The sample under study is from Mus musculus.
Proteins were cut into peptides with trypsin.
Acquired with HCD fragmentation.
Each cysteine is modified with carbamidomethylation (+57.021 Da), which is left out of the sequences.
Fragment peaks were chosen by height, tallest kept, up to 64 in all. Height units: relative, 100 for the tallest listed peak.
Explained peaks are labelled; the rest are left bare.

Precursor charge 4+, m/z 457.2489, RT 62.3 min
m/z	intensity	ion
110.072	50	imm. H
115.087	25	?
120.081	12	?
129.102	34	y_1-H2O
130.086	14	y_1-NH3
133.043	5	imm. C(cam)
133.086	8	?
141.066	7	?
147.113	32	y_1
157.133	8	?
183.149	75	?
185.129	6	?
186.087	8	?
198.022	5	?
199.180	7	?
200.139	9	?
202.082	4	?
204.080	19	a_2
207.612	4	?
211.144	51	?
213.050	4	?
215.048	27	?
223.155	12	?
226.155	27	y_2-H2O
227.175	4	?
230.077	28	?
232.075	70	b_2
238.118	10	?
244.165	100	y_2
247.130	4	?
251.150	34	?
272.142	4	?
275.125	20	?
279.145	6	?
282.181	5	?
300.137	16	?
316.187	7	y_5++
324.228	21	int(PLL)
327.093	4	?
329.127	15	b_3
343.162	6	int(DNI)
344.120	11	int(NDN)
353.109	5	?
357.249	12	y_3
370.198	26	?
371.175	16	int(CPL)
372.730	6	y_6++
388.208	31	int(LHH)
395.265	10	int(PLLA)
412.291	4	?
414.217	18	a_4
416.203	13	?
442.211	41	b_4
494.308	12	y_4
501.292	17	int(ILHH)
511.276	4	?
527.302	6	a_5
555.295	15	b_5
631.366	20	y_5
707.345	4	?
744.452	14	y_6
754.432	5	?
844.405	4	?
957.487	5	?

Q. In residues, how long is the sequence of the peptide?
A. Residue count: 16.

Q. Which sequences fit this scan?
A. ACPLLANDNILHHLPK (prob. 99%)